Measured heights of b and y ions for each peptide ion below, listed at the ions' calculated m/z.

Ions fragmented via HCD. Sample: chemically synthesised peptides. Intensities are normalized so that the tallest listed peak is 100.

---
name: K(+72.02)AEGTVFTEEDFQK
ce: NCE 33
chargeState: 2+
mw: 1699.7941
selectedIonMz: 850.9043
mz: [1043.468, 401.203, 272.160, 896.400, 1300.606, 1429.648, 1142.536, 422.240, 666.309, 537.267, 795.352, 1243.584, 147.113, 1500.685, 275.171, 458.225, 559.272]
intensity: [100, 91, 80, 57, 53, 42, 42, 34, 33, 29, 24, 22, 21, 19, 11, 10, 6]
label: ["y8", "b3", "b2", "y7", "y11", "y12", "y9", "y3", "y5", "y4", "y6", "y10", "y1", "y13", "y2", "b4", "b5"]

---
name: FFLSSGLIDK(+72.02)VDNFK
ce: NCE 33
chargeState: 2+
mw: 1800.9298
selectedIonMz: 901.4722
mz: [295.144, 937.463, 1394.716, 1394.720, 1050.547, 523.251, 1220.652, 822.436, 408.224, 408.228, 1307.684, 622.320, 1507.800, 147.113, 294.181, 1163.631, 495.260, 639.314, 752.398]
intensity: [100, 58, 51, 51, 45, 42, 34, 34, 32, 32, 31, 21, 21, 16, 12, 11, 6, 5, 2]
label: ["b2", "y7", "y12", "b12", "y8", "y4", "y10", "y6", "y3", "b3", "y11", "y5", "y13", "y1", "y2", "y9", "b4", "b6", "b7"]

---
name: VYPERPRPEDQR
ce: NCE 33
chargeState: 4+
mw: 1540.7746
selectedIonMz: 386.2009
mz: [303.178, 489.234, 427.222, 175.119, 481.576, 449.230, 644.300, 640.329, 263.139, 351.856, 418.204]
intensity: [100, 54, 52, 29, 27, 12, 10, 4, 4, 2, 2]
label: ["y2", "b4", "y10+++", "y1", "y11+++", "y7++", "y5", "y10++", "b2", "y8+++", "y3"]

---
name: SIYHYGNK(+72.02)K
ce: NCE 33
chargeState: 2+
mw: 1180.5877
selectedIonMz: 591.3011
mz: [681.357, 409.711, 818.416, 981.479, 491.243, 518.293, 201.123, 835.373, 501.246, 147.113, 347.229, 664.309, 461.272, 1035.489, 518.248, 547.785, 364.187, 418.190, 721.330]
intensity: [100, 60, 54, 47, 45, 42, 28, 19, 16, 15, 13, 10, 7, 7, 5, 5, 3, 2, 1]
label: ["y5", "y6++", "y6", "y7", "y7++", "y4", "b2", "b7", "b4", "y1", "y2", "b5", "y3", "b8", "b8++", "y8++", "b3", "b7++", "b6"]

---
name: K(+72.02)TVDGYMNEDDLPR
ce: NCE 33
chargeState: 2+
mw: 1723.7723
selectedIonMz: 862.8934
mz: [385.256, 175.119, 272.172, 1209.521, 1423.616, 989.436, 302.171, 500.283, 1324.547]
intensity: [100, 81, 70, 57, 48, 45, 44, 38, 36]
label: ["y3", "y1", "y2", "y10", "y12", "y8", "b2", "y4", "y11"]

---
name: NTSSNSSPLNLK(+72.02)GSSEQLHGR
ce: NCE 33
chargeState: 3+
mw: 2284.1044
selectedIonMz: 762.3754
mz: [970.470, 1170.586, 804.429, 175.119, 216.098, 730.355, 232.140, 1397.713, 369.199, 847.945, 1283.670, 913.449, 826.417, 610.342, 1607.850, 1035.514, 485.739, 1027.493, 991.998, 303.130]
intensity: [100, 54, 47, 45, 42, 36, 29, 23, 22, 17, 15, 15, 11, 10, 9, 9, 8, 8, 8, 6]
label: ["y9", "y10", "y14++", "y1", "b2", "b14++", "y2", "y12", "y3", "y15++", "y11", "y8", "y7", "y5", "y14", "y19++", "y9++", "b19++", "y18++", "b3"]

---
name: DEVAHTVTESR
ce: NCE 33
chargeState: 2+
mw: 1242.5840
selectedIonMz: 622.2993
mz: [692.357, 245.077, 829.416, 900.453, 262.151, 415.212, 344.145, 591.310, 450.730, 492.241, 552.241, 500.265, 175.119, 999.522, 653.289, 415.182, 982.448, 564.786, 752.357, 853.405]
intensity: [100, 84, 72, 59, 48, 48, 39, 35, 22, 16, 15, 15, 12, 11, 9, 8, 4, 3, 3, 3]
label: ["y6", "b2", "y7", "y8", "y2", "y7++", "b3", "y5", "y8++", "y4", "b5", "y9++", "y1", "y9", "b6", "b4", "b9", "y10++", "b7", "b8"]

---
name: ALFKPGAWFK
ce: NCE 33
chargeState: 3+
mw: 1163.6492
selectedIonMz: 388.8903
mz: [705.372, 147.113, 608.319, 294.181, 353.190, 480.261, 185.128, 833.467, 551.298, 417.237]
intensity: [100, 18, 17, 17, 14, 12, 7, 7, 6, 3]
label: ["y6", "y1", "y5", "y2", "y6++", "y3", "b2", "y7", "y4", "y7++"]

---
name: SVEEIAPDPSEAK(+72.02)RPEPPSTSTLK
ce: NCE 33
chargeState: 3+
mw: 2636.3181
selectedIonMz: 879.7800
mz: [898.973, 1005.013, 1040.531, 445.193, 830.462, 147.113, 187.108, 1097.073, 316.150, 260.197]
intensity: [100, 82, 37, 29, 25, 21, 18, 11, 11, 6]
label: ["y16++", "y18++", "y19++", "b4", "y8", "y1", "b2", "y20++", "b3", "y2"]

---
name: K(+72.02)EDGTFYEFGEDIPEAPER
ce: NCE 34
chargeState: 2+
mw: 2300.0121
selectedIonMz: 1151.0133
mz: [698.347, 811.431, 472.251, 1112.522, 1259.590, 401.214, 1388.633, 1551.696, 175.119, 330.166, 926.458, 445.193, 1698.765, 1055.500, 601.294, 603.262, 1700.733, 1971.861, 502.214, 1799.812, 1856.834, 304.162, 1042.436, 750.330, 1490.596]
intensity: [100, 52, 40, 38, 38, 33, 27, 26, 22, 19, 16, 15, 14, 6, 5, 5, 4, 4, 3, 3, 3, 2, 2, 2, 2]
label: ["y6", "y7", "y4", "y10", "y11", "y3", "y12", "y13", "y1", "b2", "y8", "b3", "y14", "y9", "y5", "b5", "b14", "y17", "b4", "y15", "y16", "y2", "b8", "b6", "b12"]

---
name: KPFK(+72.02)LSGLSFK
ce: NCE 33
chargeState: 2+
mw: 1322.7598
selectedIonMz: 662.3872
mz: [1195.672, 147.113, 1098.619, 598.340, 951.551, 1030.593, 638.351, 294.181, 751.435, 226.155, 381.213, 1177.662, 943.561, 551.319, 573.340, 830.477]
intensity: [100, 80, 77, 76, 46, 43, 42, 40, 37, 32, 31, 27, 25, 21, 12, 11]
label: ["y10", "y1", "y9", "y10++", "y8", "b9", "y6", "y2", "y7", "b2", "y3", "b10", "b8", "y5", "b4", "b7"]

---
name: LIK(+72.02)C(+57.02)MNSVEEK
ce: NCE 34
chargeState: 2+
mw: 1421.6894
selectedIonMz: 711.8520
mz: [836.382, 147.113, 276.155, 705.341, 591.298, 227.175, 405.198, 427.292, 504.266]
intensity: [100, 83, 49, 37, 34, 33, 32, 27, 23]
label: ["y7", "y1", "y2", "y6", "y5", "b2", "y3", "b3", "y4"]

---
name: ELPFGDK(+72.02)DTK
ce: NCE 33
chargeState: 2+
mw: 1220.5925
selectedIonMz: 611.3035
mz: [735.352, 490.240, 882.420, 979.473, 248.160, 563.304, 243.134, 147.113, 678.330, 363.187, 441.714, 340.187, 538.251, 546.782]
intensity: [100, 94, 93, 84, 45, 23, 15, 12, 8, 6, 4, 1, 1, 1]
label: ["y6", "y8++", "y7", "y8", "y2", "y4", "b2", "y1", "y5", "y3", "y7++", "b3", "b9++", "y9++"]

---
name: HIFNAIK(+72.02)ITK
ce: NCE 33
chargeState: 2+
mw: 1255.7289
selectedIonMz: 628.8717
mz: [1006.593, 251.150, 147.113, 248.160, 561.361, 896.499, 696.383, 1119.677, 583.299, 859.525, 745.482, 361.245, 398.219]
intensity: [100, 68, 58, 38, 25, 24, 21, 20, 18, 14, 13, 12, 8]
label: ["y8", "b2", "y1", "y2", "y4", "b7", "b6", "y9", "b5", "y7", "y6", "y3", "b3"]